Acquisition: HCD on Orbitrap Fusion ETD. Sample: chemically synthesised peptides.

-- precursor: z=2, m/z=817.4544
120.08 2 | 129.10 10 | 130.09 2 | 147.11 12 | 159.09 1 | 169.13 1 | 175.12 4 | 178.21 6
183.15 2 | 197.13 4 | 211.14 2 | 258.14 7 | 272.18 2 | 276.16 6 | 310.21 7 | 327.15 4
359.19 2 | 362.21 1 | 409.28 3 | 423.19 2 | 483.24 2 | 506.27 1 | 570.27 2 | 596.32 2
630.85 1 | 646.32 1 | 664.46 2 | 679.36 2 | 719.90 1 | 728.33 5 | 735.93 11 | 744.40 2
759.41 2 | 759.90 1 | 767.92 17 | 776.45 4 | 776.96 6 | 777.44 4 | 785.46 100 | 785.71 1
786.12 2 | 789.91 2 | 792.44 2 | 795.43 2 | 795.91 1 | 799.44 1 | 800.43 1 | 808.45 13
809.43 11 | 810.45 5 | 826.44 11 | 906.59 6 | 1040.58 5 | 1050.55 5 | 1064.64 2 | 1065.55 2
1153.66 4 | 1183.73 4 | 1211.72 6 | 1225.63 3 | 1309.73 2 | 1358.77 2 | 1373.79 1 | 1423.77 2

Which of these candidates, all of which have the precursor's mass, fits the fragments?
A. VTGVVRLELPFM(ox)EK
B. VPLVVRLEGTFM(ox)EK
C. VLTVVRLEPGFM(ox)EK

Best fit: B
Per candidate, the matched b and y ions number 10 for A, 16 for B and 9 for C.

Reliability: 0.99
Interpreted peaks: {"Imm-F": 120.08, "y1-18": 129.10, "y1-17": 130.09, "y1": 147.11, "a2": 169.13, "b2": 197.13, "y2-18": 258.14, "y2": 276.16, "b3": 310.21, "y3-64": 359.19, "b4": 409.28, "y3": 423.19, "y4": 570.27, "b6": 664.46, "y6": 728.33, "y13-64^2": 735.93, "b13^2": 744.40, "y13-17^2": 759.41, "y13^2": 767.92, "precursor-64^2": 785.46, "precursor-18^2": 808.45, "b8": 906.59, "b10": 1064.64, "a11": 1183.73, "b11": 1211.72, "y10": 1225.63, "b12": 1358.77, "y12-64": 1373.79}